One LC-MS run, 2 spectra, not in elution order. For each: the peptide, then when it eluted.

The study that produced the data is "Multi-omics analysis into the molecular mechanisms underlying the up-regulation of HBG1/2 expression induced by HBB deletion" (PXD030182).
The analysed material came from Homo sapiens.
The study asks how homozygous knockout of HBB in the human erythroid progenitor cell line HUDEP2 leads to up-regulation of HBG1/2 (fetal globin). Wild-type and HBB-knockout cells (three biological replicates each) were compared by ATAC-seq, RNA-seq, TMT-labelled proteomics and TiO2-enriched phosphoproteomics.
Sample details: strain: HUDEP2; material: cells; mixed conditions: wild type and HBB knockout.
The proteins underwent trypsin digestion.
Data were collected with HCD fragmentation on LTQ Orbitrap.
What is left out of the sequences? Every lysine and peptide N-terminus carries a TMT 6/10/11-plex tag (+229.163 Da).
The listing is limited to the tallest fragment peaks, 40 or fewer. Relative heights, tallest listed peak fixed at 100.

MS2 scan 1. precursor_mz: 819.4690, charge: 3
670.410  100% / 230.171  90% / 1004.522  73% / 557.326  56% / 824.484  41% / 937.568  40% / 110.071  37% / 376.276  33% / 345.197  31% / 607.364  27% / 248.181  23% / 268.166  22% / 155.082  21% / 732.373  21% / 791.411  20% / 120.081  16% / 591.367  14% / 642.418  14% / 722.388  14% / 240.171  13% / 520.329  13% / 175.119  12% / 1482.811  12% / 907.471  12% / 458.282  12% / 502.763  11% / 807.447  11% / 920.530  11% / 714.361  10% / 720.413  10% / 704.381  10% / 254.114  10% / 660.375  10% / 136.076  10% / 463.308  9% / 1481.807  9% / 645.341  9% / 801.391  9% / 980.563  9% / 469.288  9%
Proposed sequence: QAQIPGLLSTTLPGQDSGSK
Probability: 90%
Lower-ranked matches: n/a
Labelled peaks: 376.276 [y1], 463.308 [y2], 520.329 [y3], 607.364 [y4], 722.388 [y5], 907.471 [y7], 1004.522 [y8], 502.763 [y8 2+], 557.326 [b3], 670.410 [b4], 824.484 [b6], 937.568 [b7], 704.381 [y5-H2O], 642.418 [a4], 155.082 [int. PG], 268.166 [int. IPG], 230.171 [intact tag]
Retention time: 99.6 min

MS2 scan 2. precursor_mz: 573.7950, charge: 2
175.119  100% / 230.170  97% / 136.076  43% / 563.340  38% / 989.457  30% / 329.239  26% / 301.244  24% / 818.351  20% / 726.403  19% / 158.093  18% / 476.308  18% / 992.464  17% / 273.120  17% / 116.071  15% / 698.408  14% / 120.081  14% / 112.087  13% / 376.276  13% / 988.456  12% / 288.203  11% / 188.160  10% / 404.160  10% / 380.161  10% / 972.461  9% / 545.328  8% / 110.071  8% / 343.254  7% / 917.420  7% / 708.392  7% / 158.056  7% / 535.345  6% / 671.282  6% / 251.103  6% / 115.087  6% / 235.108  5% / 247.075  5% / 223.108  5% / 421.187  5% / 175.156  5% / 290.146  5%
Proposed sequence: VFSYMDR
Probability: 99%
Lower-ranked matches: n/a
Labelled peaks: 175.119 [y1], 290.146 [y2], 421.187 [y3], 671.282 [y5], 818.351 [y6], 329.239 [b1], 476.308 [b2], 563.340 [b3], 726.403 [b4], 158.093 [y1-NH3], 273.120 [y2-NH3], 404.160 [y3-NH3], 545.328 [b3-H2O], 708.392 [b4-H2O], 301.244 [a1], 535.345 [a3], 698.408 [a4], 223.108 [int. SY-CO], 235.108 [int. FS], 247.075 [int. MD], 251.103 [int. SY], 112.087 [immonium R-NH3], 120.081 [immonium F], 136.076 [immonium Y], 230.170 [intact tag]
Retention time: 71.8 min